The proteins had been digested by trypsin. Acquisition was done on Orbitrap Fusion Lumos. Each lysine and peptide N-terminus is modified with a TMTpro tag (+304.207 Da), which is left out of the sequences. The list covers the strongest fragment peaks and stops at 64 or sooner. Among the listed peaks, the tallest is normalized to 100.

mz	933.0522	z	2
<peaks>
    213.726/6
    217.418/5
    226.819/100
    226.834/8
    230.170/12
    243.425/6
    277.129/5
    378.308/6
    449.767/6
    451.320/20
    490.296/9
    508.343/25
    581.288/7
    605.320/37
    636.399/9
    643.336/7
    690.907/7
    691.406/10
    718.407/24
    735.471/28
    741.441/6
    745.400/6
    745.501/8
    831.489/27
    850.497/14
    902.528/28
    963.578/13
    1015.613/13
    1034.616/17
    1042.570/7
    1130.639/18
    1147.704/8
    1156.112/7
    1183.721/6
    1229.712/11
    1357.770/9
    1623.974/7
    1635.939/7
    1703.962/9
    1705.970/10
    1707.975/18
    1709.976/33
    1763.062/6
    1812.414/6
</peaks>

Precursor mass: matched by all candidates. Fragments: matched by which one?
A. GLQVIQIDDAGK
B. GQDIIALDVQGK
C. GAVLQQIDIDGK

Which one? B, GQDIIALDVQGK. Tally of matched b and y ions: 3 for A, 17 for B and 3 for C.

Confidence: very strong
Assignments: 605.320 is b3; 902.528 is b6; 735.471 is y4; 831.489 is b5; 508.343 is y2; 718.407 is b4; 451.320 is y1; 1130.639 is b8; 1034.616 is y7; 850.497 is y5; 963.578 is y6; 1015.613 is b7; 1229.712 is b9; 636.399 is y3; 1357.770 is b10; 490.296 is b2; 1147.704 is y8